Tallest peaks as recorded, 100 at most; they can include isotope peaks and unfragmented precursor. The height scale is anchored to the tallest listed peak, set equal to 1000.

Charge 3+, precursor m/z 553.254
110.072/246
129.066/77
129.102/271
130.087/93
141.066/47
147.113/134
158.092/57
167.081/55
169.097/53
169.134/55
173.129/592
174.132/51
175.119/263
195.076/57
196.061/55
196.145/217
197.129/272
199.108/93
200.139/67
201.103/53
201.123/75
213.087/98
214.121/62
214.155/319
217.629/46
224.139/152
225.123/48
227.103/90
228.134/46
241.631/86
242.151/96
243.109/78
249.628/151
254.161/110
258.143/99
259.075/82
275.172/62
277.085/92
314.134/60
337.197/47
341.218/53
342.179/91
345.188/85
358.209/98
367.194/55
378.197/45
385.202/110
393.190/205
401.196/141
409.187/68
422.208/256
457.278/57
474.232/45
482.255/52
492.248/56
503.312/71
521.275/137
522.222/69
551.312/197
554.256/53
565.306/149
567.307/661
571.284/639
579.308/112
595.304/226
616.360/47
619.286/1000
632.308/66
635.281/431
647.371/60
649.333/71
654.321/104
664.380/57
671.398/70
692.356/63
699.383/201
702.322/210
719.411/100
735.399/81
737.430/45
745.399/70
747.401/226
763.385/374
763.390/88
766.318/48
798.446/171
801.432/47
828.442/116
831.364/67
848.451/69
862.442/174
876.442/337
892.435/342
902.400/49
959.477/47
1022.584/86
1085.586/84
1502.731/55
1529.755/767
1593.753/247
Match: M[+15.9949]PRPPPAEM[+15.9949]PESMR
Estimated probability: 75%
Other contenders: M[+15.9949]PRPPPAEMPESM[+15.9949]R (prob. 15%); MPRPPPAEM[+15.9949]PESM[+15.9949]R (prob. 5%)
These differ only in where the modification sits.
Observed mass: 1656.740 Da
Annotation, assuming the first: y(1) 175.119 | y(3) 393.190 | y(5) 619.286 | y(6) 766.318 | b(3) 401.196 | b(3)++ 201.103 | b(4)++ 249.628 | b(5) 595.304 | b(6) 692.356 | b(7) 763.390 | b(8) 892.435 | y(1)-NH3 158.092 | y(6)-CH4SO 702.322 | y(7)-CH4SO 831.364 | y(8)-CH4SO 902.400 | b(3)-CH4SO 337.197 | b(8)-CH4SO 828.442 | a(5) 567.307 | a(7) 735.399

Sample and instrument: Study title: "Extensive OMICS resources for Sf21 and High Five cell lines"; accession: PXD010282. The study's record names Spodoptera frugiperda and Trichoplusia ni. Sample conditions: strain: Sf21; material: cells; extract: tryptic peptides, high pH reversed-phase prefractionated; method: MaxQuant Andromeda peak list, HCD FTMS. Cleavage enzyme: trypsin. Fragment peaks have been charge-reduced to 1+ wherever their charge could be determined.